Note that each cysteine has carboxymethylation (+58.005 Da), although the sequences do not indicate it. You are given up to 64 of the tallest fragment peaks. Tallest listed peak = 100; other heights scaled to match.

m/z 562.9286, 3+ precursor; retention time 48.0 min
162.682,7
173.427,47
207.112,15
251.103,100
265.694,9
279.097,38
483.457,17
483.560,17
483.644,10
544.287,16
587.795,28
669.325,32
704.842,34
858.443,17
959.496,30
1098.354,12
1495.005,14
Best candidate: DYAYSQTS(fo)GGRPGATK (speculative) / DYAYSQTSGGRPGAT(fo)K (speculative)
Measured neutral mass: 1685.764 Da
Assigned peaks for the first candidate: a2 at 251.103; b2 at 279.097; y11²⁺ at 544.287; y12²⁺ at 587.795; y13²⁺ at 669.325; y14²⁺ at 704.842; y9 at 858.443; y10 at 959.496

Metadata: The sample comes from Mus musculus. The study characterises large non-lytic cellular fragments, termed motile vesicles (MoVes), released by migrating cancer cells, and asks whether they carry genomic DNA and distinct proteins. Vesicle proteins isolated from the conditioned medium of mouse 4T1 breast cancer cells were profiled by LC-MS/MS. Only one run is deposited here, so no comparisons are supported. Protein digestion was performed with trypsin. The experiment used Orbitrap Fusion as its mass spectrometer.